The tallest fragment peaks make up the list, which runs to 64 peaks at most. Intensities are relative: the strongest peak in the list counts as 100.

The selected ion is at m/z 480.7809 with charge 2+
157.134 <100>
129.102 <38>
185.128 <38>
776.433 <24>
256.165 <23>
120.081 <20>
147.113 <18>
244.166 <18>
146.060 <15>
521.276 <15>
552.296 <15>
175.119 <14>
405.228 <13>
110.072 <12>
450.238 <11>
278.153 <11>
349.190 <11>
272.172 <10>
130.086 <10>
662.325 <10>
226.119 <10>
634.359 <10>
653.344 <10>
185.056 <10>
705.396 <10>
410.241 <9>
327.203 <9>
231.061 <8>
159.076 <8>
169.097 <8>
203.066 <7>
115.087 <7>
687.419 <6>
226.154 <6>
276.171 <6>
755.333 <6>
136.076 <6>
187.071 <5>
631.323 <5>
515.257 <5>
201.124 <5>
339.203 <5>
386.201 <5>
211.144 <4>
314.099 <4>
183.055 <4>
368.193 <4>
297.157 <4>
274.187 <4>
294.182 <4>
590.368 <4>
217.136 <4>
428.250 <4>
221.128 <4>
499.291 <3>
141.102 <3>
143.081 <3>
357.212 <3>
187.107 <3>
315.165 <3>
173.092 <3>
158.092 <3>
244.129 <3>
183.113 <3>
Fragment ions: 115.087 is AA-CO internal, 129.102 is y(1)-H2O, 130.086 is y(1)-NH3, 143.081 is AA internal, 147.113 is y(1), 157.134 is a(2), 173.092 is AT internal, 185.128 is b(2), 226.119 is ATA-H2O internal, 244.129 is ATA internal, 256.165 is b(3), 278.153 is y(2), 327.203 is b(4), 349.190 is y(3), 357.212 is AIAT internal, 450.238 is y(4), 521.276 is y(5), 634.359 is y(6), 705.396 is y(7), 776.433 is y(8)
Putative peptide: AIAAIATAMK (prob. 99%)
Mods: none
Elemental formula: C42H77N11O12S
Theoretical neutral mass: 959.5474 Da
Bond coverage: 8 of 9
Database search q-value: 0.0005
Precursor neutral mass: 959.547 Da
Peptide ends: one end was not made by the enzyme
Order not fixed by the main ion series: A1-I2

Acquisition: Organisms in this study: Spodoptera frugiperda and Trichoplusia ni. Proteolysis: trypsin. Fragments with a clear isotope pattern were recalculated as singly charged ions.